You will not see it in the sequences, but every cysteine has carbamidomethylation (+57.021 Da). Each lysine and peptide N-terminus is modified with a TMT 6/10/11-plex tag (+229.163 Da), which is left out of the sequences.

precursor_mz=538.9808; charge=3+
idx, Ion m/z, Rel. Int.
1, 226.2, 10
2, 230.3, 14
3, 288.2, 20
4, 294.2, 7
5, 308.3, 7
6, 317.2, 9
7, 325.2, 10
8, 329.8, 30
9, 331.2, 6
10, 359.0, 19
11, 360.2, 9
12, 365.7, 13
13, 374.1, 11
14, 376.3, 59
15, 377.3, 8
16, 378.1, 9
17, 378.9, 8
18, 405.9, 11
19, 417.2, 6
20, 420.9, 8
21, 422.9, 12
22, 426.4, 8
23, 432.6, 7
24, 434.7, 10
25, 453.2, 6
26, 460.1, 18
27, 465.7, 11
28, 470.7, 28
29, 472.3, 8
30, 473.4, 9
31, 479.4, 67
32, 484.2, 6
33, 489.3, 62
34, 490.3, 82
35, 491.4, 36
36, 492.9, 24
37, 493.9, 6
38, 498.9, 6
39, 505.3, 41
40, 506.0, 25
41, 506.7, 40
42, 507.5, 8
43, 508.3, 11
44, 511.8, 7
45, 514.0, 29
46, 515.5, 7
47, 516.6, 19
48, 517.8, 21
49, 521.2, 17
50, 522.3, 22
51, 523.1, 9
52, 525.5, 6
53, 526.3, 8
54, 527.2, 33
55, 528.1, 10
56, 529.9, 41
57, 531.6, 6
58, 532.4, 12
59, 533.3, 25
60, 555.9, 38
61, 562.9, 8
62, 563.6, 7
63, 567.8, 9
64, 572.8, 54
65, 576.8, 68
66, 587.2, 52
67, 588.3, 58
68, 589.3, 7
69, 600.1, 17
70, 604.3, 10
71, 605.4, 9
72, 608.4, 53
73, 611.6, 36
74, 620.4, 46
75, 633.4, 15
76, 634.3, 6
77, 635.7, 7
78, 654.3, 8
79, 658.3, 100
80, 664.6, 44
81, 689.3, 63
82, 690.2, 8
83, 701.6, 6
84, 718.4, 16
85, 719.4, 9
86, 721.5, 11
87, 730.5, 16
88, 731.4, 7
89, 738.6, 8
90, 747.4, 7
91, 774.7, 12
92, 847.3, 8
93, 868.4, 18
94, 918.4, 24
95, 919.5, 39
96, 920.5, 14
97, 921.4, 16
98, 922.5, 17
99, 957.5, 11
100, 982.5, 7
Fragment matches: 376.3 = y1 +K, 505.3 = y2 +E, 633.4 = y3 +Q, 317.2 = y3^2+, 747.4 = y4 +N, 374.1 = y4^2+, 957.5 = y6 +PL, 479.4 = y6^2+, 490.3 = b2 +LM(+15.99), 587.2 = b3 +P, 658.3 = b4 +A, 378.1 = b5^2+ +P, 868.4 = b6 +L, 434.7 = b6^2+, 982.5 = b7 +N, 555.9 = b8^2+ +Q, 620.4 = b9^2+ +E, 472.3 = b2-18, 377.3 = y1 M+1, 491.4 = b2 M+1, 634.3 = y3 M+1
First choice: LM(+15.99)PAPLNQEK [0.99]
Modifications: oxidation on M2 | Calculated mass: 1613.9217 Da | Precursor error: -0.7 ppm | Matched intensity: 31% | Backbone bonds with an ion: 8 of 9 | Protein: Calnexin 1 (PAPYR_8154, A0ABQ8UFE8)

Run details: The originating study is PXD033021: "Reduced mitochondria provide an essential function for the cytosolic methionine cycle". The sample comes from Paratrimastix pyriformis. Experimental condition: material: cells; tmt channels: differential centrifugation subcellular fractions (LOPIT). The protease here was trypsin. Fragment spectra were generated by CID and measured on Orbitrap Fusion. Expect fragment mass errors of up to 0.5 m/z.